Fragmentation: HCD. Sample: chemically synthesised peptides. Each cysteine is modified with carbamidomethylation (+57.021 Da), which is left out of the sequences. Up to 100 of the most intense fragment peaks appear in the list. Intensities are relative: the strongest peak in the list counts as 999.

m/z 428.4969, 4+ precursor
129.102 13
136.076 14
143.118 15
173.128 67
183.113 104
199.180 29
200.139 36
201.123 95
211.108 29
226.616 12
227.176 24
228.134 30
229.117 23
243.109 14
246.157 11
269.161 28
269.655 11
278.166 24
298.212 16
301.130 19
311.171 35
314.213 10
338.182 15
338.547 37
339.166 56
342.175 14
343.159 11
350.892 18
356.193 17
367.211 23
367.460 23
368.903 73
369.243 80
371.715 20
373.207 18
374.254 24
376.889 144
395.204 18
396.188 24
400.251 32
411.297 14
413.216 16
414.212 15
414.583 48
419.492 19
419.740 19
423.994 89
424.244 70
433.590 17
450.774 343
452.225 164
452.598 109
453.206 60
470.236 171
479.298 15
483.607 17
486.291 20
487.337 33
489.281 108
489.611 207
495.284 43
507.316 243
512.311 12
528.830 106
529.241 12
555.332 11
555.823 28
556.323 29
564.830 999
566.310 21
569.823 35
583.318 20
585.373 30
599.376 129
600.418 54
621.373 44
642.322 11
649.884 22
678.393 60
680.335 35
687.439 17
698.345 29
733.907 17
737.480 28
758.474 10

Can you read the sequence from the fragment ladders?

Precursor neutral mass is 1709.958 Da (m/z 428.4969, charge state 4+).

y-ion series, C-terminus onward, starting at 19.018 (water plus a proton):
y2 246.157: +227.139 = a gap, perhaps A + R, or L/I + N, or Q + V
y3 374.254: +128.097 = K
y4 487.337: +113.083 = L/I
y5 600.418: +113.081 = L/I
y6 737.480: +137.062 = H
Gap from the last y ion to MH+: 973.49 = a gap, not read here

The b ions, taken from the N-terminus, build up from a proton (1.007):
b2 228.134: +227.127 = a gap, perhaps A + R, or L/I + N, or Q + V
b3 356.193: +128.059 = Q
b4 413.216: +57.023 = G
b5 470.236: +57.020 = G
b6 583.318: +113.082 = L/I
b7 698.345: +115.027 = D

Between the cleavages of b 698.345 and y 737.480, by the precursor mass: 276.15 = a gap, perhaps L/I + Y

Reading, N- to C-terminus: [227.127 Da]QGGLD[276.15 Da]HLLK[227.139 Da] (unresolved stretches are given as masses). Each L may be isoleucine.

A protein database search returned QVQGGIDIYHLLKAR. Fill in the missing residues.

227.127 = QV (calculated 227.127)
276.15 = IY (calculated 276.147)
227.139 = AR (calculated 227.138)
Calculated mass 1709.958 Da; observed 1709.958 Da.

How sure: 99%
Identified fragments:
mz,ion
136.076,immonium Y
199.180,int. LL-CO
200.139,a2
201.123,int. ID-CO
211.108,b2-NH3
227.176,int. LL
228.134,b2
229.117,int. ID
243.109,int. QGG
246.157,y2
301.130,int. YH
338.182,b3-H2O
338.547,y8+++
339.166,b3-NH3
342.175,int. VQGG
343.159,int. GGID
356.193,b3
369.243,y6++
371.715,y13++++
374.254,y3
376.889,y9+++
395.204,b4-H2O
396.188,b4-NH3
413.216,b4
414.212,int. IYH
414.583,y10+++
423.994,parent-H2O++++
424.244,parent-NH3++++
433.590,y11+++
450.774,y7++
452.225,b5-H2O
452.598,y12+++
453.206,b5-NH3
470.236,b5
487.337,y4
489.281,b13+++
495.284,y13+++
507.316,y8++
529.241,int. DIYH
555.823,y9-H2O++
556.323,y9-H2O++ isotope
564.830,y9++
583.318,b6
600.418,y5
621.373,y10++
649.884,y11++
678.393,y12++
680.335,b7-H2O
698.345,b7
733.907,y13-NH3++
737.480,y6